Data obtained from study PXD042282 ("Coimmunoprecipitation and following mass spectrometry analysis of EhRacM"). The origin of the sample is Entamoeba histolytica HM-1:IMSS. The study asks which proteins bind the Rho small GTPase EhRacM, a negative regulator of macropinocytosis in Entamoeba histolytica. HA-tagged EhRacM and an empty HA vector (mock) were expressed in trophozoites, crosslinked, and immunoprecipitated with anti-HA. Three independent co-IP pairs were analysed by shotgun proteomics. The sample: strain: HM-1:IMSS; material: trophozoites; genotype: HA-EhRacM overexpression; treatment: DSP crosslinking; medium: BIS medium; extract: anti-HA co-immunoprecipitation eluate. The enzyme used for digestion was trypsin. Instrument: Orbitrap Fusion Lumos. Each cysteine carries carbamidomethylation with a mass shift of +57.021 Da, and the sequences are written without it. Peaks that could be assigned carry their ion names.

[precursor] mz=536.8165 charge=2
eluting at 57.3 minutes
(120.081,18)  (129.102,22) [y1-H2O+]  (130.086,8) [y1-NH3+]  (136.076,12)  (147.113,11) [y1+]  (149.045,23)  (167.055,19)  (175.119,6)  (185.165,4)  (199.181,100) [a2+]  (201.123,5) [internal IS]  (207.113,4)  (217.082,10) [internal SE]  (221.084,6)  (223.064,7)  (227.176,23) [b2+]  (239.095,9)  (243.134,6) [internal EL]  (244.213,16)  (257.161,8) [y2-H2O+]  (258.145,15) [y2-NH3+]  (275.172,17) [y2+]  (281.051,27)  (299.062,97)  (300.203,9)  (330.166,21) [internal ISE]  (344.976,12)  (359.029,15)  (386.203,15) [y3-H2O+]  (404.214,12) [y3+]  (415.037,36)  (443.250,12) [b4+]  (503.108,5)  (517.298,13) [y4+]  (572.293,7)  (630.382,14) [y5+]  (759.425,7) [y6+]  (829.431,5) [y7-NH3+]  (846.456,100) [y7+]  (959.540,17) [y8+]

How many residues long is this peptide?
Length: 9 residues.

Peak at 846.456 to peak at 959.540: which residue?
The residue matching the gap of 113.084 is leucine or isoleucine (L/I), residue mass 113.084.

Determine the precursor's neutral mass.
Evaluating 2 × (m/z − 1.00728) gives 1071.618 Da.

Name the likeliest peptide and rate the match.
IISELLEQK (99%)

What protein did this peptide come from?
Diaphanous protein, homolog 2, putative (EHI_197550, C4LVH1), residues 93 to 101.

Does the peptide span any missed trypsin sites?
The peptide contains none.

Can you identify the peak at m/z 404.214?
The ion observed at m/z 404.214 is y3+. It represents the last 3 residues (EQK), charge 1+.

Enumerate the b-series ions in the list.
b2 and b4.